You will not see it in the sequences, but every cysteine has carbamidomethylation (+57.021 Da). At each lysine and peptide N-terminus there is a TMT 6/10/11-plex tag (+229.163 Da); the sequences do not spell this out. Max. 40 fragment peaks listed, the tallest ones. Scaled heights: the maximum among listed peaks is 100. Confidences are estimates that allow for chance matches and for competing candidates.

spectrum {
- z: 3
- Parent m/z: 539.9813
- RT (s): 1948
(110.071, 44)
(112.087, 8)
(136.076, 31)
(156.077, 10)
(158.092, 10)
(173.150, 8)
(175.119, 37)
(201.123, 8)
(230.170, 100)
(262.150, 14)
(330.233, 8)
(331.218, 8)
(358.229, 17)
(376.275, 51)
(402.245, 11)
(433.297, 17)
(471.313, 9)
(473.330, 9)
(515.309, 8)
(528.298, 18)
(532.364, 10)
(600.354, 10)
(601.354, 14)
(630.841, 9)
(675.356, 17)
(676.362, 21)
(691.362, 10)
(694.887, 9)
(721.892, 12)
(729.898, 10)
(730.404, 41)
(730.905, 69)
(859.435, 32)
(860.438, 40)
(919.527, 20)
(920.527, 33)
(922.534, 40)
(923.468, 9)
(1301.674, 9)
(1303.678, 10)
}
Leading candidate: GLSNAEREVGK - 0.90
PTMs: only the fixed ones | Explained intensity: 24% | Cleavages seen: 4 of 10 | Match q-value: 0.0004 | Taxon: Mus musculus | Measured neutral mass: 1616.922 Da | Order taken from the database: G1-N4, A5-E8
Interpreted peaks: Imm-R-NH3 = 112.087, whole tag = 230.170, y1 = 376.275, y2 = 433.297, y3 = 532.364, b4 = 601.354

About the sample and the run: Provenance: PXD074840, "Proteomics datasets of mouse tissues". organism=Mus musculus. Proteins were subjected to digestion with trypsin. Instrument = Orbitrap Exploris 240; fragmentation = HCD.